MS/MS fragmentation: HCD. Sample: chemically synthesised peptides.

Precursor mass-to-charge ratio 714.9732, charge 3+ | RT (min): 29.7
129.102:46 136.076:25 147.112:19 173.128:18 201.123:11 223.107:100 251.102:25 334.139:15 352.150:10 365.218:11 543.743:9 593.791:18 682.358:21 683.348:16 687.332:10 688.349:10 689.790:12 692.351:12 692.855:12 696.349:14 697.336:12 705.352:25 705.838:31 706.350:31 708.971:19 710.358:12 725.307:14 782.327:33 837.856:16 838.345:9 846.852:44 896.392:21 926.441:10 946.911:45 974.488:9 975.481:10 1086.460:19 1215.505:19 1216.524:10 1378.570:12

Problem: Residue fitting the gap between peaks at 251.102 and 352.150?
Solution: Spacing 101.048 -> threonine (T), residue mass 101.048.

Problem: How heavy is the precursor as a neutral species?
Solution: In daltons, 2141.898, from (m/z − 1.00728) × 3.

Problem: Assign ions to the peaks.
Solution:
  147.112 y1
  365.218 y3
  710.358 y6
  926.441 y8
  1086.460 y9
  543.743 y9 2+
  1215.505 y10
  1378.570 y11
  689.790 y11 2+
  725.307 y12 2+
  782.327 y13 2+
  846.852 y14 2+
  896.392 y15 2+
  946.911 y16 2+
  251.102 b2
  352.150 b3
  129.102 y1-H2O
  837.856 y14-H2O 2+
  838.345 y14-NH3 2+
  334.139 b3-H2O
  223.107 a2
  708.971 p-H2O 3+
  173.128 TV-CO internal
  201.123 TV internal
  136.076 Imm-Y

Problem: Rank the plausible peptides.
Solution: SYTVENAYEC(cam)SEC(cam)GKAFK
Confidence: secure

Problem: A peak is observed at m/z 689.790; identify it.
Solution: m/z 689.790 is labelled y11 2+, which refers to the last 11 residues (YECSECGKAFK), charge 2+.

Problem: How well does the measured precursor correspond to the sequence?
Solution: We calculate m/z 714.9751, so the error is -2.6 ppm.